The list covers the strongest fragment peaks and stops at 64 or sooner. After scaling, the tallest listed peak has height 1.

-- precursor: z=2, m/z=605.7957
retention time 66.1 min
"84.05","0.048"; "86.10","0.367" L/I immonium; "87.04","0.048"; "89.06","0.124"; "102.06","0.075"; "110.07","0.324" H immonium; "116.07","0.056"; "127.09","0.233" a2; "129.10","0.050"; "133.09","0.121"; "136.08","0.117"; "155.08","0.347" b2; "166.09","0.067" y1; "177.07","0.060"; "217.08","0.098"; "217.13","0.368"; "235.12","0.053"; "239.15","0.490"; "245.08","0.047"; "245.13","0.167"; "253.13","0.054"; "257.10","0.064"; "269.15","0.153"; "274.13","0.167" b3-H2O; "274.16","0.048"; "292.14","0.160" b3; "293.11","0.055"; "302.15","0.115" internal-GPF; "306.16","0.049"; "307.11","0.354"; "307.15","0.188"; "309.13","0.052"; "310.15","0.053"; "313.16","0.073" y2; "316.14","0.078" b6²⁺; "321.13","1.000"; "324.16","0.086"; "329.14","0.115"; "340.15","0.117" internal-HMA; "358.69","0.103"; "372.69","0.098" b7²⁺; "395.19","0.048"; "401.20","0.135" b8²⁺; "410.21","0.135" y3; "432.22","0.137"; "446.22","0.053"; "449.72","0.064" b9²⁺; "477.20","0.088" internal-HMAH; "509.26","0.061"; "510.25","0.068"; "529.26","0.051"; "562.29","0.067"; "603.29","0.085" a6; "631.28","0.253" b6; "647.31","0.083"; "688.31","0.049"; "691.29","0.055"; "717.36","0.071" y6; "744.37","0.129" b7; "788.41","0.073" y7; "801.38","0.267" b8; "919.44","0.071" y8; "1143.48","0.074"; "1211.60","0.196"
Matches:
  GPHMAHLGPFF - 99%
Modifications: none; Elemental formula: C58H79N15O12S; Monoisotopic mass: 1209.5753 Da; Error: +1.2 ppm; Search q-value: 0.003; Species: Homo sapiens; Precursor neutral mass: 1209.577 Da

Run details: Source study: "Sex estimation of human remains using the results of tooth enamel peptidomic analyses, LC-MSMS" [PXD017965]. Sample organism: Homo sapiens. No protease digestion was performed before the peptides were measured. Mass spectrometer used: Q Exactive.